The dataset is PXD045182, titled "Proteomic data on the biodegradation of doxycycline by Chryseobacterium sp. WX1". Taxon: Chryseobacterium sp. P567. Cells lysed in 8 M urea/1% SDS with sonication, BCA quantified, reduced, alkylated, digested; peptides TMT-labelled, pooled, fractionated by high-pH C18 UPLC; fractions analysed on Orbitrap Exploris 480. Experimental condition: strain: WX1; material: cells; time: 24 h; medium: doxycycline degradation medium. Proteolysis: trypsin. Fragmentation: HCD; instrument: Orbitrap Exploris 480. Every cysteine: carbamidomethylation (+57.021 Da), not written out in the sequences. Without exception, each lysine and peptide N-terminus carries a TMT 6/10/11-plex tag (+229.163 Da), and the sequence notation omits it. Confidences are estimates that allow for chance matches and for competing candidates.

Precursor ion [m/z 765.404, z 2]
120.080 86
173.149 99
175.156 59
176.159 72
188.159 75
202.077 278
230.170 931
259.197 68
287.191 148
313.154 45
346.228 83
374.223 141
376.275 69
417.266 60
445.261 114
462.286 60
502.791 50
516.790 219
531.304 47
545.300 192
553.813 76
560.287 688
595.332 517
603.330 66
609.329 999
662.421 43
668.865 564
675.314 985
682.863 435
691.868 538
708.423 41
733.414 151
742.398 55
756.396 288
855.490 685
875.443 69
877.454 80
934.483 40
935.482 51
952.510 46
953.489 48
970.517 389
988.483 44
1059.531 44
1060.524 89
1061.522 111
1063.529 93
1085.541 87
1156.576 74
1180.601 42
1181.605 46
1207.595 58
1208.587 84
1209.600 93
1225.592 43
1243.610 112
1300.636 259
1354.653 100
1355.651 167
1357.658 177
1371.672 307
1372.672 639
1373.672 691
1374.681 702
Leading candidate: GSADDKGQFF (almost certain, 99%)
Molecular formula: C63[13C]8H106N14[15N]2O21 | Monoisotopic mass: 1528.7928 Da | Share of listed intensity explained: 50% | Cleavages seen: 9 of 9 | Termini: one end was not made by the enzyme | Order not fixed by the main ion series: none
Fragment assignments: 313.154 = y2, 855.490 = y5, 970.517 = y6, 1085.541 = y7, 1156.576 = y8, 1243.610 = y9, 287.191 = b1, 374.223 = b2, 445.261 = b3, 560.287 = b4, 675.314 = b5, 516.790 = b6^2, 545.300 = b7^2, 609.329 = b8^2, 682.863 = b9^2, 952.510 = y6-H2O, 953.489 = y6-NH3, 259.197 = a1, 346.228 = a2, 417.266 = a3, 756.396 = precursor-H2O^2, 120.080 = immonium F, 230.170 = tag ion